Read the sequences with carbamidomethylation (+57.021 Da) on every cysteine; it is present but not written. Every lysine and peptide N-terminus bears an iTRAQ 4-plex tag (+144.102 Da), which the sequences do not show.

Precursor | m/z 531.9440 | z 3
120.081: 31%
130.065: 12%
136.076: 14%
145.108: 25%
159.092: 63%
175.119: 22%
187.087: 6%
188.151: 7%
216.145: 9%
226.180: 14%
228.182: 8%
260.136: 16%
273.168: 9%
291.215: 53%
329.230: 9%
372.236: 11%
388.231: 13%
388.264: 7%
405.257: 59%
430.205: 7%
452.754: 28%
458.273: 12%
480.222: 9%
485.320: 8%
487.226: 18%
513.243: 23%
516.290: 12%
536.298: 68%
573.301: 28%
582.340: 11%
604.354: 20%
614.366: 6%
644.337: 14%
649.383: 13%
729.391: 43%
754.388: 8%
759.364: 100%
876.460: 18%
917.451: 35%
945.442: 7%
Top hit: AIEDADWIMNK [99%]
Elemental formula: C65[13C]6H112N16[15N]2O21S | Calculated monoisotopic mass: 1592.8112 Da | Mass error: -0.7 ppm | Explained intensity: 61% | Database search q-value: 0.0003 | Protein match: LYR motif-containing protein 9 (Lyrm9, Q3UN90) | Organism: Mus musculus
Identified fragments:
y(1) 291.215
y(2) 405.257
y(3) 536.298
y(4) 649.383
b(1) 216.145
b(2) 329.230
b(3) 458.273
b(4) 573.301
b(5) 644.337
b(6) 759.364
b(7) 945.442
y(2)-NH3 388.231
y(3)-NH3++ 260.136
a(1) 188.151
a(7) 917.451
W immonium 159.092
intact tag 145.108

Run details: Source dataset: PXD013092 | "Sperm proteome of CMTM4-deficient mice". The sample was sourced from Mus musculus. Conditions of this sample: material: sperm; itraq mix: Cmtm4 knockout and wild type. Proteolysis: trypsin. The mass spectrometer used for acquisition was Q Exactive.